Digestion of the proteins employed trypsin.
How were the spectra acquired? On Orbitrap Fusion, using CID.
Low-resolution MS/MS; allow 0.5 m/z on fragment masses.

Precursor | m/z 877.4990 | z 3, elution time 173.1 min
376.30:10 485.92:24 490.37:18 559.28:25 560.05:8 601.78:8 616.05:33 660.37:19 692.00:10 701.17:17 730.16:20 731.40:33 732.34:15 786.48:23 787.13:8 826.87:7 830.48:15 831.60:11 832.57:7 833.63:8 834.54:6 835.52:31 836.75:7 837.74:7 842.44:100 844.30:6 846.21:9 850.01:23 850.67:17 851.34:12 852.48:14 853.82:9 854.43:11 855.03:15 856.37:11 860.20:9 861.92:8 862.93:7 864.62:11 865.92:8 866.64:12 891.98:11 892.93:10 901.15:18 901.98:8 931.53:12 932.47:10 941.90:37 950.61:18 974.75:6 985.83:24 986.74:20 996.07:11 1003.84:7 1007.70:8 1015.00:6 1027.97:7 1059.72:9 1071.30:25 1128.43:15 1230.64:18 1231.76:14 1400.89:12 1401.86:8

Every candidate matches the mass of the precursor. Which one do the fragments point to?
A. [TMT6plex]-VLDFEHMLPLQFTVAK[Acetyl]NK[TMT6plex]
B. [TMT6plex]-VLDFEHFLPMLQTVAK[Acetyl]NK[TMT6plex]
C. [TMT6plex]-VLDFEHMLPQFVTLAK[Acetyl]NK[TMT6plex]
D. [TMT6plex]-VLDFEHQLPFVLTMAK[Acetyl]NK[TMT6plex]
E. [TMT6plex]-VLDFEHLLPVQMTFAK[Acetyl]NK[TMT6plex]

B
Number of matched b and y ions: 14 for A, 22 for B, 11 for C, 12 for D and 11 for E.

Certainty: almost certain
Annotation: 376.30 is y1; 485.92 is b6 2+; 490.37 is y2; 559.28 is b7 2+; 616.05 is b8 2+; 660.37 is y3; 692.00 is y10-H2O 2+ or y15 3+; 701.17 is y10 2+; 730.16 is b10 2+; 731.40 is y4; 732.34 is y4 isotope; 786.48 is b11 2+; 830.48 is y5; 850.67 is b12 2+; 891.98 is b13-H2O 2+; 901.15 is b13 2+; 931.53 is y6; 941.90 is b14-H2O 2+ or b14-NH3 2+; 950.61 is b14 2+; 1059.72 is y7; 1071.30 is b16 2+; 1230.64 is b8; 1231.76 is b8 isotope; 1400.89 is y10; 1401.86 is y10 isotope